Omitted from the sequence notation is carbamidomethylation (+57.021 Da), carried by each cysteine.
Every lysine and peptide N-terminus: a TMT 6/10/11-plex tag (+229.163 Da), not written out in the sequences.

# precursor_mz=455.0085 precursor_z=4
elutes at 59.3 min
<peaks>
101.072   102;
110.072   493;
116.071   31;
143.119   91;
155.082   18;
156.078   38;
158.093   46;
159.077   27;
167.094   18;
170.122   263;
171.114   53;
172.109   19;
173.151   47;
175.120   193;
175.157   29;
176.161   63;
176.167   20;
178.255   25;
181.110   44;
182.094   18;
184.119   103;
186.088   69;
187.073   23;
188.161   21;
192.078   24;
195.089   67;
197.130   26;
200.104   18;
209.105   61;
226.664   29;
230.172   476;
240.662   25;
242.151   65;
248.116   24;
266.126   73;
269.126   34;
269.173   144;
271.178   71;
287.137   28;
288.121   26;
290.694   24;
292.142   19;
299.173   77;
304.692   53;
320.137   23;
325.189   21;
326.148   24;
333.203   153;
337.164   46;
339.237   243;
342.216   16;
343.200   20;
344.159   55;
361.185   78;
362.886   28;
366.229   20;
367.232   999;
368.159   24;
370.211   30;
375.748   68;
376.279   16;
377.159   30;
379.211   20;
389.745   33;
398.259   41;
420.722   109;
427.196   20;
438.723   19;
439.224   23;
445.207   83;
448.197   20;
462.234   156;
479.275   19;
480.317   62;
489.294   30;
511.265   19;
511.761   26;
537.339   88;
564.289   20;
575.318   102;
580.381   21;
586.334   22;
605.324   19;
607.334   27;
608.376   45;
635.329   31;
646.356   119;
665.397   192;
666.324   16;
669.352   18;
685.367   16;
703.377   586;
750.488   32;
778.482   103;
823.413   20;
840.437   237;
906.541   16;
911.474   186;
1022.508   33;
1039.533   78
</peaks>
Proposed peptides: {"HIGAGLQAHGAITGER": "99%"}
Modifications: only the fixed ones
Theoretical neutral mass: 1815.9907 Da
Share of listed intensity explained: 83%
Backbone bonds with an ion: 14 of 15
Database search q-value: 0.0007
Source protein: Stage 0 sporulation protein A homolog (Dhaf_3979, B8FSX6)
Species: Desulfitobacterium hafniense
Precursor neutral mass: 1816.005 Da
Order not shown by the fragments: G14-E15
Interpreted peaks: 367.232 [b1] | 703.377 [y7] | 110.072 [immonium H] | 230.172 [whole tag] | 339.237 [a1] | 840.437 [y8] | 175.120 [y1] | 665.397 [b5] | 911.474 [y9] | 462.234 [y4] | 333.203 [b5(2+)] | 269.173 [b3(2+)] | 646.356 [y6] | 420.722 [y8(2+)] | 184.119 [b1(2+)] | 778.482 [b6] | 101.072 [immonium Q] | 575.318 [y5] | 143.119 [int(IG-CO)] | 537.339 [b3] | 445.207 [y4-NH3] | 1039.533 [y10] | 361.185 [y3] | 299.173 [int(GLQ)] | 266.126 [int(AHG)] | 186.088 [int(GAG)] | 195.089 [int(HG)] | 242.151 [int(LQ)] | 480.317 [b2] | 209.105 [int(AH)] | 344.159 [y3-NH3] | 171.114 [int(IG)] | 304.692 [b4(2+)] | 158.093 [y1-NH3] | 337.164 [int(QAH)] | 608.376 [b4] | 181.110 [int(AH-CO)] | 1022.508 [y10-NH3] | 389.745 [b6(2+)] | 750.488 [a6] | 489.294 [b8(2+)] | 370.211 [int(AGLQ)] | 287.137 [y2-NH3] | 159.077 [int(TG)] | 288.121 [int(TGE)] | 511.761 [y10-NH3(2+)] | 240.662 [b2(2+)] | 187.073 [int(GE)] | 586.334 [b10(2+)] | 580.381 [a4] | 823.413 [y8-NH3] | 379.211 [int(HGAI)] | 343.200 [int(GAIT)] | 605.324 [y12(2+)] | 172.109 [int(QA-CO)] | 511.265 [y10-H2O(2+)] | 167.094 [int(HG-CO)] | 669.352 [y14(2+)] | 200.104 [int(QA)] | 906.541 [b7] | 685.367 [y7-H2O]

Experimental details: Source species: Desulfitobacterium hafniense DCB-2. Enzymatic digestion was performed using trypsin. Instrument: Orbitrap Fusion Lumos, HCD.